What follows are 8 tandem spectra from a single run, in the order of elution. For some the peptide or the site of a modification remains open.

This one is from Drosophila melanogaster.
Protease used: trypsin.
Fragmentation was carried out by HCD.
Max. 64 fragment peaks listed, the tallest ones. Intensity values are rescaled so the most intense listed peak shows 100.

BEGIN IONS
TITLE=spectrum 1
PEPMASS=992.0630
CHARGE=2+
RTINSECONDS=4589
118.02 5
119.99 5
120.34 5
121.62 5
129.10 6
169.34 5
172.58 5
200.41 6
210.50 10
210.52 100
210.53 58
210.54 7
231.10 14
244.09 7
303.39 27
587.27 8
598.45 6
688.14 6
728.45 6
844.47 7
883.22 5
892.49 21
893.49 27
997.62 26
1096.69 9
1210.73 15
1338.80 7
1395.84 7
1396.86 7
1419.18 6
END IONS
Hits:
1. TEVAGEGKNVGVITLNRPK isolated at M+1 (fairly high, 90%)
Elemental formula: C85H148N26O28; Source protein: Probable enoyl-CoA hydratase, mitochondrial (Echs1, Q7JR58); Observed mass: 1982.111 Da (M+1 peak)
Assignments: 129.10 -> y1-H2O, 231.10 -> b2, 244.09 -> int(GEG), 587.27 -> b6, 728.45 -> y6, 997.62 -> y9, 1096.69 -> y10, 1210.73 -> y11, 1395.84 -> y13

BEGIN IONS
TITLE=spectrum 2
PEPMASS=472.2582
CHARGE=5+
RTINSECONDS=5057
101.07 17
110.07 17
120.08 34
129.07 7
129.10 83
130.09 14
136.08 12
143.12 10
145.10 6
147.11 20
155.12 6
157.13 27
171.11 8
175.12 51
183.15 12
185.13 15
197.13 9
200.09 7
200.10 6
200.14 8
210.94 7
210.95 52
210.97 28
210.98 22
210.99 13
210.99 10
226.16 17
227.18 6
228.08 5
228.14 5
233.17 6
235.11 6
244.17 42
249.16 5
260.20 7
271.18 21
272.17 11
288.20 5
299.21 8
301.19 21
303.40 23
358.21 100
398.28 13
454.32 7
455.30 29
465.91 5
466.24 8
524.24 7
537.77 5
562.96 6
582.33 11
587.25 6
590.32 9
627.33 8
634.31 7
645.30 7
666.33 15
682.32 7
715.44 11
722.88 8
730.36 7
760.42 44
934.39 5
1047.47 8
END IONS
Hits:
1. KVAVPSTVHC[Carbamidomethyl]DHLIEAQIGGPK isolated at M+1 (fairly high, 90%)
Elemental formula: C103H170N30O31S; Source protein: Aconitate hydratase, mitochondrial (mAcon1, Q9VIE8); Observed mass: 2356.255 Da (M+1 peak)
Assignments: 101.07 -> immonium Q, 110.07 -> immonium H, 129.10 -> y1-H2O, 130.09 -> y1-NH3, 147.11 -> y1, 226.16 -> y2-H2O, 228.14 -> int(IGG), 244.17 -> y2, 299.21 -> b3, 301.19 -> y3, 358.21 -> y4, 398.28 -> b4, 562.96 -> b15+++, 582.33 -> y6-NH3, 666.33 -> b12++, 722.88 -> b13++

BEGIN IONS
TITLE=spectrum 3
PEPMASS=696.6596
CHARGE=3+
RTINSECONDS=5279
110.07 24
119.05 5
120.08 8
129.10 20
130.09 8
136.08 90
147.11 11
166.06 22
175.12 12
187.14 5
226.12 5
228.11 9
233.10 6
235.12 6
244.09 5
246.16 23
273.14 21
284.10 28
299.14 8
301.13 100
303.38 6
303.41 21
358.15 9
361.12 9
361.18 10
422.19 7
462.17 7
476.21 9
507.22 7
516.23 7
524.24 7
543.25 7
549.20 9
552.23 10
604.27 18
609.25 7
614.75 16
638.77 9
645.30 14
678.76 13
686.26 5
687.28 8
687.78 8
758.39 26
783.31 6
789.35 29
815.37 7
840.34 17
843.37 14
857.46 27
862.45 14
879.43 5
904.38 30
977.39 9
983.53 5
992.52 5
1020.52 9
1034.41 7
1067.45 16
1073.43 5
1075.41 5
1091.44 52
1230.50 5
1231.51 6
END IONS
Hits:
1. DKLC[Carbamidomethyl]GAIVYYDGQQDDAR isolated at M+1 (high, 99%)
Elemental formula: C88H135N25O32S; Source protein: Glycerol-3-phosphate dehydrogenase (Gpo1, Q7K569); Observed mass: 2086.957 Da (M+1 peak)
Assignments: 136.08 -> immonium Y, 175.12 -> y1, 226.12 -> b2-H2O, 246.16 -> y2, 358.15 -> y6-NH3++, 361.18 -> y3, 476.21 -> y4, 604.27 -> y5, 645.30 -> b6, 758.39 -> b7, 789.35 -> y7, 857.46 -> b8, 904.38 -> y8, 1020.52 -> b9, 1067.45 -> y9, 1230.50 -> y10, 1231.51 -> y10 isotope

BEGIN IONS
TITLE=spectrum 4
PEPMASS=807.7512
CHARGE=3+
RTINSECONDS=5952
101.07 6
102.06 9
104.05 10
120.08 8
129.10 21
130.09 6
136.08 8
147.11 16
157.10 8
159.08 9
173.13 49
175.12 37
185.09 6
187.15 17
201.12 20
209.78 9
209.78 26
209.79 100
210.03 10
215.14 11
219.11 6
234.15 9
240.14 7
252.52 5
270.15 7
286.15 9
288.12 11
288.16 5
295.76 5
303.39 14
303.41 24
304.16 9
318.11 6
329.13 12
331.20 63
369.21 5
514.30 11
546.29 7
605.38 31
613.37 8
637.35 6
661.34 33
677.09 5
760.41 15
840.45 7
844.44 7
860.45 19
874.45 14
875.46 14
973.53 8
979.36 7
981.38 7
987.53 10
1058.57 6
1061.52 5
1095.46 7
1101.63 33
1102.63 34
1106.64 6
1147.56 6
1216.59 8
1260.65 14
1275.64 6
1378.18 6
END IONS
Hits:
1. TVSVEKEATLGGTC[Carbamidomethyl]LNVGC[Carbamidomethyl]IPSK isolated at M+1 (high, 99%)
Elemental formula: C101H174N28O36S2; Source protein: Dihydrolipoyl dehydrogenase (Dld, Q9VVL7); Observed mass: 2420.232 Da (M+1 peak)
Assignments: 102.06 -> immonium E, 129.10 -> y1-H2O, 130.09 -> y1-NH3, 147.11 -> y1, 157.10 -> y3-H2O++, 173.13 -> a2, 201.12 -> b2, 234.15 -> y2, 270.15 -> b3-H2O, 288.16 -> b3, 331.20 -> y3, 369.21 -> b4-H2O, 637.35 -> b13++, 661.34 -> y6, 760.41 -> y7, 844.44 -> b8, 874.45 -> y8, 875.46 -> y8 isotope, 987.53 -> y9, 1058.57 -> b10, 1147.56 -> y10

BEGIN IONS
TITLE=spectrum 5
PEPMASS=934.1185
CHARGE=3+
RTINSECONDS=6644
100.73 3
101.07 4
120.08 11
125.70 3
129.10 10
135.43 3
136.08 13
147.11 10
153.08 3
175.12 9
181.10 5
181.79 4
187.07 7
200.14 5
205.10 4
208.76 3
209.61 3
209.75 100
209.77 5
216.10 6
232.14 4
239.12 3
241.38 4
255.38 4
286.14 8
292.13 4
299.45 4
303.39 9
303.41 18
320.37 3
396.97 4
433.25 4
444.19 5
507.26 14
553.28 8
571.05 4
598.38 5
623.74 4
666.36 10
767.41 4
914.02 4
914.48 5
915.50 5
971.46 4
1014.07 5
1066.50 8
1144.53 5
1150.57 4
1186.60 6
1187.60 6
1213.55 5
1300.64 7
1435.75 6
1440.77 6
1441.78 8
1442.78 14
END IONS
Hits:
1. HTGSGILSM[Oxidation]ANAGANTNGSQFFIC[Carbamidomethyl]TVK isolated at M+1 (fairly high, 85%)
Elemental formula: C118H187N35O40S2; Observed mass: 2799.334 Da (M+1 peak)
Assignments: 101.07 -> immonium Q, 120.08 -> immonium F, 129.10 -> y1-H2O, 147.11 -> y1, 239.12 -> b2, 507.26 -> y4, 553.28 -> b6, 666.36 -> b7, 767.41 -> y6, 914.48 -> y7, 971.46 -> b10, 1186.60 -> y10, 1187.60 -> y10 isotope, 1213.55 -> b13, 1300.64 -> y11

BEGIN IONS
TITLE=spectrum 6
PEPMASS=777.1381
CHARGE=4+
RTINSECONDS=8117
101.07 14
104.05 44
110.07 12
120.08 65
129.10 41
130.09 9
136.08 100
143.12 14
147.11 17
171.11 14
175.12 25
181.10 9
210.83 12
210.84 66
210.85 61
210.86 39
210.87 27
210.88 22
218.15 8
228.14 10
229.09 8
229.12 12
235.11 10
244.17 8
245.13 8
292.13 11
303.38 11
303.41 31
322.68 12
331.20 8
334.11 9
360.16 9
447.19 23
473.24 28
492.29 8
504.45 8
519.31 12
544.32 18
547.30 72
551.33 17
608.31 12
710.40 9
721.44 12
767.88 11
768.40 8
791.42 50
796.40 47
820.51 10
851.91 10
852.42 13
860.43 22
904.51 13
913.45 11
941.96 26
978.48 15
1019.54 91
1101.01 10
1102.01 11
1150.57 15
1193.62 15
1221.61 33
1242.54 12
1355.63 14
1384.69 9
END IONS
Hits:
1. RNLYPFIDMAYQGFATGDIDRDAQAVR isolated at M+2 (high, 99%)
Elemental formula: C137H207N39O42S; Observed mass: 3104.523 Da (M+2 peak)
Assignments: 101.07 -> immonium Q, 104.05 -> immonium M, 120.08 -> immonium F, 136.08 -> immonium Y, 143.12 -> int(AV-CO), 171.11 -> int(AV), 175.12 -> y1, 228.14 -> int(NL), 229.12 -> int(ID), 235.11 -> int(AY), 245.13 -> int(PF), 292.13 -> int(YQ), 322.68 -> b5++, 360.16 -> int(IDM), 473.24 -> int(PFID), 519.31 -> a4, 544.32 -> y5, 547.30 -> b4, 608.31 -> y11++, 767.88 -> y14++, 791.42 -> b6, 796.40 -> y15++, 851.91 -> y16-NH3++, 852.42 -> y16-NH3++ isotope, 860.43 -> y16++, 904.51 -> b7, 913.45 -> y8-NH3, 941.96 -> y17++, 1019.54 -> b8, 1150.57 -> b9, 1193.62 -> a10, 1221.61 -> b10, 1384.69 -> b11

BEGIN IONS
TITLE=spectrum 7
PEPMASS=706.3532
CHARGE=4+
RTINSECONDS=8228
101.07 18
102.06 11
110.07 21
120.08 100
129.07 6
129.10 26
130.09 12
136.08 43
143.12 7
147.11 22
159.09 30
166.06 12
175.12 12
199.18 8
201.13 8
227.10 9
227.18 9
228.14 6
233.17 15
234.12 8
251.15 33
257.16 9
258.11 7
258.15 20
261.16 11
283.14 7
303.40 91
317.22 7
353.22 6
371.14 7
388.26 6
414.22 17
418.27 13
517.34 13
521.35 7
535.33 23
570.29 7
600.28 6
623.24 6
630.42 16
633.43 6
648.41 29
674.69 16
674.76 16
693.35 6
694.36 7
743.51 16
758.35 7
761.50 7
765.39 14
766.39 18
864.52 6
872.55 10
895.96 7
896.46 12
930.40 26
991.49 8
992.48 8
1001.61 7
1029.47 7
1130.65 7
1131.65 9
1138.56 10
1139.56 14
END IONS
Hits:
1. IHYADTGDGVWGEHEIDYILFLQK isolated at M+3 (fairly high, 90%)
Elemental formula: C131H187N31O39; Observed mass: 2821.384 Da (M+3 peak)
Assignments: 101.07 -> immonium Q, 102.06 -> immonium E, 110.07 -> immonium H, 120.08 -> immonium F, 129.10 -> y1-H2O, 130.09 -> y1-NH3, 136.08 -> immonium Y, 147.11 -> y1, 159.09 -> immonium W, 199.18 -> int(IL-CO), 227.18 -> int(IL), 233.17 -> int(LF-CO), 234.12 -> b4-H2O++, 251.15 -> b2, 257.16 -> y2-H2O, 258.15 -> y2-NH3, 261.16 -> int(LF), 388.26 -> y3, 414.22 -> b3, 535.33 -> y4, 600.28 -> b5, 648.41 -> y5, 758.35 -> b7, 761.50 -> y6, 895.96 -> y14++, 896.46 -> y14++ isotope, 930.40 -> b9, 1029.47 -> b10

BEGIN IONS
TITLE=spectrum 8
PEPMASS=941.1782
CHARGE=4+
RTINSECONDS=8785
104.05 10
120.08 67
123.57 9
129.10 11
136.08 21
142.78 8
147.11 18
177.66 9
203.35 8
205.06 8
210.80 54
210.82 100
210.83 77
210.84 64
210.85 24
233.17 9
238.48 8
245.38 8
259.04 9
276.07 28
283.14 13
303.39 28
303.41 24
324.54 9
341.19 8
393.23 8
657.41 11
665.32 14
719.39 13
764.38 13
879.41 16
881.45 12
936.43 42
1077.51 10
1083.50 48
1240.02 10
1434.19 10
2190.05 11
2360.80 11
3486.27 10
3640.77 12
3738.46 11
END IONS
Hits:
1. C[Carbamidomethyl]DYPAAC[Carbamidomethyl]NAMETLLIHEDLMSGAIFGDVC[Carbamidomethyl]NMLK isolated at M+2 (low, 55%)
Observed mass: 3760.684 Da (M+2 peak)
Assignments: 104.05 -> immonium M, 120.08 -> immonium F, 129.10 -> y1-H2O, 136.08 -> immonium Y, 147.11 -> y1, 276.07 -> b2, 665.32 -> y5, 764.38 -> y6, 879.41 -> y7, 936.43 -> y8, 1083.50 -> y9